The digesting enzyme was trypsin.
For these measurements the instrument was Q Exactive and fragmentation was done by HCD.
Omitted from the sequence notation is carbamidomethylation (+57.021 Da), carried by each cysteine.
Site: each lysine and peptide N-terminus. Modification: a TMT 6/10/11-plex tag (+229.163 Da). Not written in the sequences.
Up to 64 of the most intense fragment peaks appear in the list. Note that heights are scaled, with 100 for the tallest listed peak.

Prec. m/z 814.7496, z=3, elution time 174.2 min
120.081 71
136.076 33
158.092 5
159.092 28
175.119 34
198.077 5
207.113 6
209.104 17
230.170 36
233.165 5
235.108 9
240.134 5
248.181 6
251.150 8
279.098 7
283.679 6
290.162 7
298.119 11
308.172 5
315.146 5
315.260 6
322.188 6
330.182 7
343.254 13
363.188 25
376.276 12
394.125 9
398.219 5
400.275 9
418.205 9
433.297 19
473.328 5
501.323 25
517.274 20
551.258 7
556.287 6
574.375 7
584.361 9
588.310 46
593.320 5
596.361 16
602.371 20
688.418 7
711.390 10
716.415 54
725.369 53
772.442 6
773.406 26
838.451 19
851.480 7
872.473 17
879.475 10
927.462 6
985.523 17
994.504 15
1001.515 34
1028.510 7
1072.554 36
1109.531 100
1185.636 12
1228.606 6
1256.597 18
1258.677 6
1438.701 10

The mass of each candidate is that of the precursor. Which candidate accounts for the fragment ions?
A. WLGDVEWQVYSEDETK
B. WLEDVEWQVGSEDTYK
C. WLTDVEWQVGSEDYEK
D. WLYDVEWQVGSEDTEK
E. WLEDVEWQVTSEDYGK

E fits best. The matched b and y ions number 1 for A, 5 for B, 1 for C, 2 for D and 9 for E.

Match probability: 0.95
Annotation:
ion	m/z
imm Y	136.076
imm W	159.092
cleaved tag	230.170
y1	376.276
y2	433.297
y3	596.361
y4	711.390
b4	773.406
b5	872.473
y6	927.462
b6	1001.515
y7	1028.510
Likely also present: LGTTNYDDFLSFIHAVQDR [z=3] - y1 175.119, b2 400.275, y3 418.205, b3 501.323, y4 517.274, y5 588.310, b4 602.371, b5 716.415, y6 725.369, y7 838.451, b6 879.475, y8 985.523, b7 994.504, y9 1072.554, b8 1109.531, y10 1185.636, b9 1256.597